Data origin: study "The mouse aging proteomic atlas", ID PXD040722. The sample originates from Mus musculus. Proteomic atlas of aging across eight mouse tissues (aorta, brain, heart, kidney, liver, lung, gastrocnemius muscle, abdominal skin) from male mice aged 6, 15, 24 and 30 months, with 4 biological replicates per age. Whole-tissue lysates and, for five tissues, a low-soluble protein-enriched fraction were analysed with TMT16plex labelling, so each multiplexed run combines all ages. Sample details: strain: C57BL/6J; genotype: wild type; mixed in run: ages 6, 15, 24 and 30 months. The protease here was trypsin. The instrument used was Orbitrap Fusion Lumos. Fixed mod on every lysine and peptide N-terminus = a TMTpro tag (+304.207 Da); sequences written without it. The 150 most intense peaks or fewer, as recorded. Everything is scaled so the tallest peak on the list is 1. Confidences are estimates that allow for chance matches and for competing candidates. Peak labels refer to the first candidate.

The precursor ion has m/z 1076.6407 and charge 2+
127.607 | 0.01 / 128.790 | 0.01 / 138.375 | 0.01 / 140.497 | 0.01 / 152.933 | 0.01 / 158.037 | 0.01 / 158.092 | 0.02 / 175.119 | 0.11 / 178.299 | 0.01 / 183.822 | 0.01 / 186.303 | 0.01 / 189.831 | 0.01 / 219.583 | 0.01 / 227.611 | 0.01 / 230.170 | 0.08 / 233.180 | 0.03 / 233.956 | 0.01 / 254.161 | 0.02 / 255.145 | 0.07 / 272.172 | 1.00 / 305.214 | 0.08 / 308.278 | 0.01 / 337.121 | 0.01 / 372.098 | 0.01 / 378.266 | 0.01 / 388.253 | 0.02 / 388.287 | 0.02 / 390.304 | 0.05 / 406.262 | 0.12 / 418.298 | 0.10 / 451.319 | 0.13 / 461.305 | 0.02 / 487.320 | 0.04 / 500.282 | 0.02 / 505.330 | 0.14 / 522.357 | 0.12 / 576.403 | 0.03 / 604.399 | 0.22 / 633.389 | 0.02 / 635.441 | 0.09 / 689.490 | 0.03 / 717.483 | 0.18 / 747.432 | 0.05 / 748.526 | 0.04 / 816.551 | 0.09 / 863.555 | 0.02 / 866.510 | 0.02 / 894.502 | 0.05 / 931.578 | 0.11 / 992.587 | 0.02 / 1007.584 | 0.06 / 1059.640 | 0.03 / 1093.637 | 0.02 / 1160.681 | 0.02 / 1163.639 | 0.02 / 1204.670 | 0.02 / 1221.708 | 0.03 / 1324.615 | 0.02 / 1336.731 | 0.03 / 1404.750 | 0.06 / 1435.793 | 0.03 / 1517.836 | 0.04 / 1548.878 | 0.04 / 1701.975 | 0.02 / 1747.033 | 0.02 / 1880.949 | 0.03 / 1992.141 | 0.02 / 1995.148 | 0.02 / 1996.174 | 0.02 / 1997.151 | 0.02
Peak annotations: y1 +K 451.32, y2 +A 522.36, y3 +L 635.44, y4 +I 748.53, y5 +D 863.56, y6 +E 992.59, y7 +T 1093.64, y8 +Q 1221.71, y9 +D 1336.73, y10 +V 1435.79, y11 +L 1548.88, y13 +VV 1747.03, b1 +T 406.26, b2 +V 505.33, b3 +V 604.40, b4 +L 717.48, b5 +V 816.55, b6 +D 931.58, b7 +Q 1059.64, b8 +T 1160.68, b10 +ED 1404.75, b11 +I 1517.84, b13 +LA 1701.98, y8-NH3 1204.67, b2-H2O 487.32, a1 378.27, a3 576.40, a4 689.49, whole tag 305.21
Ranked matches:
* TVVLVDQTEDILAK: 0.99
Monoisotopic mass: 2151.2648 Da | Bond coverage: 13 of 13 | Neutral mass: 2151.267 Da | Order not fixed by the main ion series: none